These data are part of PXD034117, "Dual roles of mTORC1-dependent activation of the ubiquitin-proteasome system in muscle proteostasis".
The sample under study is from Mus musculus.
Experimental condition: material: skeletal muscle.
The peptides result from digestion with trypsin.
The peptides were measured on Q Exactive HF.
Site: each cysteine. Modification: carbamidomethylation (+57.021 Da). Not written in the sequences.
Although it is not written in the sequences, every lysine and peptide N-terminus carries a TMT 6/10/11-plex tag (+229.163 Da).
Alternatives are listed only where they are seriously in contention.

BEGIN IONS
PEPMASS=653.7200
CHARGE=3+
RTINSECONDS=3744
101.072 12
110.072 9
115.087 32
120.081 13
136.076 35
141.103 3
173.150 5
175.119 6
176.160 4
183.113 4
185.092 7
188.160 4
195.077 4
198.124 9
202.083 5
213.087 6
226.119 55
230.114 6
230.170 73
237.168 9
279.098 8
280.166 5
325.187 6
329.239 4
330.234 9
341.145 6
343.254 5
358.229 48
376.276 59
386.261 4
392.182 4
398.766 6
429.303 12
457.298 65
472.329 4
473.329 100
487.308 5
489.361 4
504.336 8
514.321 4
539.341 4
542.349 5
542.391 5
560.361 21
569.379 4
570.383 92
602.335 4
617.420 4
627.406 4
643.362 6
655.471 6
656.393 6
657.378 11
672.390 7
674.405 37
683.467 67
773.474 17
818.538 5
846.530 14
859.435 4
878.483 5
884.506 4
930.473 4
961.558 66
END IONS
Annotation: 376.28 (y1+); 473.33 (y2+); 237.17 (y2++); 560.36 (y3+); 674.41 (y4+); 773.47 (y5+); 358.23 (b1+); 457.30 (b2+); 570.38 (b3+); 683.47 (b4+); 846.53 (b5+); 961.56 (b6+); 542.35 (y3-H2O+); 656.39 (y4-H2O+); 657.38 (y4-NH3+); 884.51 (y6-NH3+); 330.23 (a1+); 429.30 (a2+); 542.39 (a3+); 655.47 (a4+); 818.54 (a5+); 185.09 (internal SP); 198.12 (internal PQ-CO); 202.08 (internal NS); 213.09 (internal DP); 226.12 (internal PQ); 279.10 (internal YD); 325.19 (internal PQV); 341.15 (internal DPQ); 392.18 (internal LYD); 101.07 (imm(Q)); 136.08 (imm(Y)); 230.17 (tag ion)
Rank 1: QVLLYDPQVNSPK - very high, 99%
Mods: only the fixed ones; Matched intensity: 83%; Bonds covered: 11 of 12; Order not fixed by the main ion series: P7-Q8